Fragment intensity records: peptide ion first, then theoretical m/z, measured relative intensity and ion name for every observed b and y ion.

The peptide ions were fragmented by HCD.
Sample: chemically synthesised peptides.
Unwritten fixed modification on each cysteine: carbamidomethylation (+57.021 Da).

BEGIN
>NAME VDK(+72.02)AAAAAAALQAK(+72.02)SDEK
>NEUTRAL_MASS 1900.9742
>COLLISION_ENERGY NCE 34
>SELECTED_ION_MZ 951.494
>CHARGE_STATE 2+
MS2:
1) 147.113[181] = y1
2) 215.103[36] = b2
3) 276.155[222] = y2
4) 391.182[107] = y3
5) 415.219[1000] = b3
6) 478.214[516] = y4
7) 486.256[350] = b4
8) 557.293[360] = b5
9) 628.330[268] = b6
10) 678.330[574] = y5
11) 699.367[278] = b7
12) 749.368[753] = y6
13) 770.404[217] = b8
14) 841.441[129] = b9
15) 877.426[413] = y7
16) 878.442[138] = b17++
17) 990.510[568] = y8
18) 1025.563[48] = b11
19) 1061.547[768] = y9
20) 1132.584[813] = y10
21) 1203.622[991] = y11
22) 1274.659[755] = y12
23) 1345.696[703] = y13
24) 1416.733[529] = y14
25) 1487.770[266] = y15
END

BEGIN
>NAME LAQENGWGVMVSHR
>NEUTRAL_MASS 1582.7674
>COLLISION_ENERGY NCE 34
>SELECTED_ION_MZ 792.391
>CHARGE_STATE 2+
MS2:
1) 175.119[825] = y1
2) 185.128[196] = b2
3) 312.178[150] = y2
4) 313.187[207] = b3
5) 399.210[466] = y3
6) 442.230[74] = b4
7) 498.278[222] = y4
8) 629.319[422] = y5
9) 728.387[236] = y6
10) 785.409[1000] = y7
11) 971.488[335] = y8
12) 1028.509[491] = y9
13) 1142.552[617] = y10
14) 1271.595[396] = y11
15) 1272.604[186] = b12
END

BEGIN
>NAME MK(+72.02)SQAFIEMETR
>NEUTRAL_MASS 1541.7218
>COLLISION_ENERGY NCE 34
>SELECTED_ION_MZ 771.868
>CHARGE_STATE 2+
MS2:
1) 175.119[236] = y1
2) 276.167[213] = y2
3) 332.164[377] = b2
4) 405.209[47] = y3
5) 419.196[152] = b3
6) 536.250[148] = y4
7) 618.292[31] = b5
8) 665.292[210] = y5
9) 778.376[229] = y6
10) 925.445[363] = y7
11) 996.482[363] = y8
12) 1124.541[190] = y9
13) 1211.573[1000] = y10
14) 1411.689[30] = y11
END

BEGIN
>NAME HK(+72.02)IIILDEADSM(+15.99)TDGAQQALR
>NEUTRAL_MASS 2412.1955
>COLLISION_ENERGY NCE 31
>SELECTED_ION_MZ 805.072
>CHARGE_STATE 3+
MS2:
1) 175.119[1000] = y1
2) 288.203[337] = y2
3) 338.182[410] = b2
4) 339.221[260] = b5++
5) 359.240[187] = y3
6) 395.763[48] = b6++
7) 429.725[38] = y8++
8) 451.266[272] = b3
9) 453.276[106] = b7++
10) 480.249[12] = y9++
11) 564.350[766] = b4
12) 615.357[352] = y5
13) 654.346[227] = b11++
14) 677.434[560] = b5
15) 690.315[155] = y13++
16) 743.416[790] = y7
17) 754.836[33] = y14++
18) 778.387[141] = b13++
19) 790.519[268] = b6
20) 812.349[13] = y15++
21) 858.443[584] = y8
22) 905.545[345] = b7
23) 959.490[807] = y9
24) 1034.588[226] = b8
25) 1105.625[156] = b9
26) 1106.526[21] = y10
27) 1220.652[132] = b10
28) 1307.684[11] = b11
29) 1454.720[10] = b12
END